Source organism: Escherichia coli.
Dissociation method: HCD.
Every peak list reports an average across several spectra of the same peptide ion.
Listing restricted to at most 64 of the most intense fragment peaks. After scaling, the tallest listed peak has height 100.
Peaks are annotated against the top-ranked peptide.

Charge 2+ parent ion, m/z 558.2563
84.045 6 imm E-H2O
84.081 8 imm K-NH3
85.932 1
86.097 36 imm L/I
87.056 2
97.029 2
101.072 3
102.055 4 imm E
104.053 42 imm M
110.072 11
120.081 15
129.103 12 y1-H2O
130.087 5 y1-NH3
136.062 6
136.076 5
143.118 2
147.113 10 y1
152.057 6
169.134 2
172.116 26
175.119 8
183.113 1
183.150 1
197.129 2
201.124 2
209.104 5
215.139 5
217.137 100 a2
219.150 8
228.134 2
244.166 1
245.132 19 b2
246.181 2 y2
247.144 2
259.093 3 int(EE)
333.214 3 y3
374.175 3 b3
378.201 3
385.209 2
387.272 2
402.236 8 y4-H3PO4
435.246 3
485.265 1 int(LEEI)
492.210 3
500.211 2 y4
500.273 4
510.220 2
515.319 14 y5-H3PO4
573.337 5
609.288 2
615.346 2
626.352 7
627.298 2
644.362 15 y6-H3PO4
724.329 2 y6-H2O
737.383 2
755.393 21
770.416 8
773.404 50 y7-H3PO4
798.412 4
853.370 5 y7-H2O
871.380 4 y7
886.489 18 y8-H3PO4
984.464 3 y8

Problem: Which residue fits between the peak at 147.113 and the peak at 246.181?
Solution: The distance between the peaks is 99.068, which fits the residue mass of valine (V), 99.068.

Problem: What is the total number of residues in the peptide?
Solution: It contains 9 residues.

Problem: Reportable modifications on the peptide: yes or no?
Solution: Yes, it is modified: phosphorylation on S6.

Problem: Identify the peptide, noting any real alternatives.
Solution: MLEEIS(+79.97)SVK
Confidence: probable, 95%

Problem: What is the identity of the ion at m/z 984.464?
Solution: The peak at m/z 984.464 is assigned to y8, which represents the last 8 residues (LEEISSVK), charge 1+.

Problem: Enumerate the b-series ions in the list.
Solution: b2 and b3.